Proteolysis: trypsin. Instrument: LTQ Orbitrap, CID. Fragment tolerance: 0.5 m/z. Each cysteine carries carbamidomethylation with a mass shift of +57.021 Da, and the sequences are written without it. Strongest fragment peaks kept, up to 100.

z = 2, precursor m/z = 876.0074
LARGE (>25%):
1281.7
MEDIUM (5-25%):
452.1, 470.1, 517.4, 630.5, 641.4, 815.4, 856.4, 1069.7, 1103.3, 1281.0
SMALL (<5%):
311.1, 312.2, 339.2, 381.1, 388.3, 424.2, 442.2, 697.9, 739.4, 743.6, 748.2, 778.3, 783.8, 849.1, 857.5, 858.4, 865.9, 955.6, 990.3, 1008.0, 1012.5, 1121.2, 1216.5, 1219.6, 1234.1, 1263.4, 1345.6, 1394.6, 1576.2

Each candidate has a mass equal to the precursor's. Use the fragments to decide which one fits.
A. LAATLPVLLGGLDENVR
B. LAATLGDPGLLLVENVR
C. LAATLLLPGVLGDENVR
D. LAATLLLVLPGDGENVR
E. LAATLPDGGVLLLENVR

E, which is LAATLPDGGVLLLENVR. The number of matched b and y ions is 9 for A, 12 for B, 9 for C, 9 for D and 17 for E.

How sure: high
Fragment ions: b4-H2O 339.2; y3 388.3; a5 442.2; b5 470.1; y4 517.4; y5 630.5; y12++ 641.4; y13++ 697.9; b8 739.4; y6 743.6; y15++ 783.8; y7 856.4; y7 isotope 857.5; y8 955.6; y10 1069.7; y12 1281.7; y13 1394.6